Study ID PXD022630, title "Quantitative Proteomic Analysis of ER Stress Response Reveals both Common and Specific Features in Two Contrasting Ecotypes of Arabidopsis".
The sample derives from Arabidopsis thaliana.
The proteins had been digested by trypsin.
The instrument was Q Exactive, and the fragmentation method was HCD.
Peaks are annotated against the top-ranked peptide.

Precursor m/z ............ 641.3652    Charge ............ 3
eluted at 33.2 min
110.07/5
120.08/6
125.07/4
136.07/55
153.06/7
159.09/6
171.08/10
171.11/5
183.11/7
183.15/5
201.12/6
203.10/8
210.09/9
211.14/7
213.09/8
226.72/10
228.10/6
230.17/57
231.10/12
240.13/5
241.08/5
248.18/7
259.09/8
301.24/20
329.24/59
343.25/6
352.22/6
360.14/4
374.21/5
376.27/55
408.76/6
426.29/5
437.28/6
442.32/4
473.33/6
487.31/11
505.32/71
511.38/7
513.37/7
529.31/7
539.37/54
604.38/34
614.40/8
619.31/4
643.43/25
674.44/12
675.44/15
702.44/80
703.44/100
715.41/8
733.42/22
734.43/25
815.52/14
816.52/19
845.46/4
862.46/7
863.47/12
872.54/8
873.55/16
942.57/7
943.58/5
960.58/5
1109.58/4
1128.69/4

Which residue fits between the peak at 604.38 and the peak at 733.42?
Delta = 129.04; match: glutamate (E) (residue mass 129.04).

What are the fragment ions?
y1 at 376.27 | y2 at 505.32 | y3 at 604.38 | y4 at 733.42 | y5 at 862.46 | b1 at 329.24 | b2 at 426.29 | b3 at 539.37 | b4 at 702.44 | b5 at 815.52 | b6 at 872.54 | y2-H2O at 487.31 | y4-H2O at 715.41 | a1 at 301.24 | a3 at 511.38 | a4 at 674.44 | int IG at 171.11 | int PL-CO at 183.15 | int TE-CO at 203.10 | int PL at 211.14 | int TE-H2O at 213.09 | int TE at 231.10 | int EE-H2O at 241.08 | int EE at 259.09 | int TEE at 360.14 | int PLY at 374.21 | immonium Y at 136.07 | intact tag at 230.17

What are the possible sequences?
(+229.16)-VPLYIGSTEEVEK(+229.16)
Assignment confidence: 0.99
Alternative assignments: none